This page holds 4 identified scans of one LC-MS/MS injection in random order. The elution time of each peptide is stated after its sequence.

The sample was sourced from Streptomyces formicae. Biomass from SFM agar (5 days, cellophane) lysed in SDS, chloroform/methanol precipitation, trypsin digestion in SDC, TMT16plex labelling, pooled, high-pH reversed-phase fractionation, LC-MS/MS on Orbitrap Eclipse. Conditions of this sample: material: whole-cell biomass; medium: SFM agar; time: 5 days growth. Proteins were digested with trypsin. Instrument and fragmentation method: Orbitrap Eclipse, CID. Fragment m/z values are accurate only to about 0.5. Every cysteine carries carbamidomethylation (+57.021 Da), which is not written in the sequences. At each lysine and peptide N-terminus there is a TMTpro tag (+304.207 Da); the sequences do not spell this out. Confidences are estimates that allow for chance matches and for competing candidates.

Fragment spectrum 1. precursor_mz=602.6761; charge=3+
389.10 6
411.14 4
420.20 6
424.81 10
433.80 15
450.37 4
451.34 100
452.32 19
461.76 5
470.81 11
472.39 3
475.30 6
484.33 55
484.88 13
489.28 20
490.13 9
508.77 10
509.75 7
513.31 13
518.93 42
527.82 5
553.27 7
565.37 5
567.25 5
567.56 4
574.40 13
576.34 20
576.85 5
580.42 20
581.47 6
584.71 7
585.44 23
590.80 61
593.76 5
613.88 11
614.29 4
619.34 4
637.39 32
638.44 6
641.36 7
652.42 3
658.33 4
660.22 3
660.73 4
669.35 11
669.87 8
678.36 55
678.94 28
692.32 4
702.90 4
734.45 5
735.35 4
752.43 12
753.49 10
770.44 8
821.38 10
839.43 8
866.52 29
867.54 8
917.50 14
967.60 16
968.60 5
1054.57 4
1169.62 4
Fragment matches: 451.34 (y1); 580.42 (y2); 637.39 (y3); 752.43 (y4); 839.43 (y5); 420.20 (y5(2+)); 470.81 (y6(2+)); 565.37 (b2); 652.42 (b3); 866.52 (b5); 433.80 (b5(2+)); 967.60 (b6); 484.33 (b6(2+)); 1054.57 (b7); 1169.62 (b8); 585.44 (b8(2+)); 613.88 (b9(2+)); 734.45 (y4-H2O); 424.81 (b5-H2O(2+)); 475.30 (b6-H2O(2+)); 518.93 (b7-H2O(2+)); 576.34 (b8-H2O(2+)); 678.36 (b10(2+) or y10(2+)); 581.47 (y2 M+1); 638.44 (y3 M+1); 867.54 (b5 M+1); 968.60 (b6 M+1)
Peptide call: FLSTLTSDGEK
Certainty: 0.99
RT (min): 82.7

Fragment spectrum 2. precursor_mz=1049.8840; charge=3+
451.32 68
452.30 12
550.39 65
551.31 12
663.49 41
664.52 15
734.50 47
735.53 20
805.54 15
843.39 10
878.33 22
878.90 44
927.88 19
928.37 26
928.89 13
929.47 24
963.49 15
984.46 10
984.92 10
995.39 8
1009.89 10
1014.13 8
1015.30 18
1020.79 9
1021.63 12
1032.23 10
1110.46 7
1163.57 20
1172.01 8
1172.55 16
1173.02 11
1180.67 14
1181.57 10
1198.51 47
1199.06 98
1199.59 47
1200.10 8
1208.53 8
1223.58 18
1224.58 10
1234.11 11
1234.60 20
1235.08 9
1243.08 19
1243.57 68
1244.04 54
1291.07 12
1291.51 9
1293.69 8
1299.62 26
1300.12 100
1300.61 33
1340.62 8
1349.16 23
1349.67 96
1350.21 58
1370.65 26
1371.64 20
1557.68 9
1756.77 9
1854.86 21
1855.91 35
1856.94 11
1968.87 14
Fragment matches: 451.32 (y1); 550.39 (y2); 663.49 (y3); 734.50 (y4); 805.54 (y5); 1180.67 (y9); 1293.69 (y10); 995.39 (b6); 1110.46 (b7); 1223.58 (b8); 1370.65 (b9); 843.39 (b12(2+)); 878.90 (b13(2+)); 1854.86 (b14); 928.37 (b14(2+)); 984.46 (b15(2+)); 1172.55 (b19(2+)); 1243.57 (b21(2+)); 1300.12 (b22(2+)); 1349.16 (b23(2+)); 1198.51 (b20-H2O(2+)); 963.49 (y16(2+) or y7); 1291.07 (b22-H2O(2+) or b22-NH3(2+)); 452.30 (y1 M+1); 551.31 (y2 M+1); 664.52 (y3 M+1); 735.53 (y4 M+1); 1181.57 (y9 M+1); 1224.58 (b8 M+1)
Peptide call: TEETETDLFGEQAVLCGGTAALVK
Certainty: 0.99
RT (min): 90.5

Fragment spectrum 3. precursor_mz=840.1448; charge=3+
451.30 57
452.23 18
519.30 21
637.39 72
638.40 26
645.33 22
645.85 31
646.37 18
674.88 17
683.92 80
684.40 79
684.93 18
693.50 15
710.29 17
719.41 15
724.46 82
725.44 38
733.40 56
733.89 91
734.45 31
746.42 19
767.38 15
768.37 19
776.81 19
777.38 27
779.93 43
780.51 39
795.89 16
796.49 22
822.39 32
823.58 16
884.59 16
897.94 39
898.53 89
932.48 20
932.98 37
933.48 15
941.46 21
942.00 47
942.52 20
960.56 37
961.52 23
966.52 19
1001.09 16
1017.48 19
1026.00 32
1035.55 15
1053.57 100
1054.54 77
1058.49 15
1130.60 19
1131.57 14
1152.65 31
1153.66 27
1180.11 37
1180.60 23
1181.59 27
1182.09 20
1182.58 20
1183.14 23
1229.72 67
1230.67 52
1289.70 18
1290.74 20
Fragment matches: 451.30 (y1); 637.39 (y2); 724.46 (y3); 966.52 (y5); 1053.57 (y6); 1152.65 (y7); 1289.70 (y8); 645.33 (y8(2+)); 779.93 (y11(2+)); 519.30 (b2); 746.42 (b5); 960.56 (b7); 1017.48 (b8); 1130.60 (b9); 1229.72 (b10); 683.92 (b11(2+)); 733.89 (b12(2+)); 776.81 (b13(2+)); 897.94 (b15(2+)); 942.00 (b16(2+)); 1035.55 (y6-H2O); 674.88 (b11-H2O(2+)); 932.48 (a7 or b16-H2O(2+)); 452.23 (y1 M+1); 638.40 (y2 M+1); 725.44 (y3 M+1); 961.52 (b7 M+1); 1054.54 (y6 M+1); 1131.57 (b9 M+1); 1153.66 (y7 M+1); 1230.67 (b10 M+1)
Peptide call: VDLGGVDGLVHVSELSWK
Certainty: 0.99
RT (min): 94.8

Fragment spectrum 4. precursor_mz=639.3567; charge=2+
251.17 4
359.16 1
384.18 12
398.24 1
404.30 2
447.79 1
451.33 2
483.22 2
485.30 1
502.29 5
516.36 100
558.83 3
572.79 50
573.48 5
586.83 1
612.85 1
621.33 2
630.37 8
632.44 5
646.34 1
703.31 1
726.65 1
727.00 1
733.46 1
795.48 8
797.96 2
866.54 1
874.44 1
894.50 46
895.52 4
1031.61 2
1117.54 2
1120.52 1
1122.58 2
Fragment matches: 384.18 (y3); 483.22 (y4); 404.30 (b1); 632.44 (b3); 795.48 (b4); 894.50 (b5); 1031.61 (b6); 516.36 (b6(2+)); 572.79 (b7(2+)); 630.37 (parent-H2O(2+)); 895.52 (b5 M+1)
Peptide call: VVEYVHLD
Certainty: 0.99
RT (min): 73.7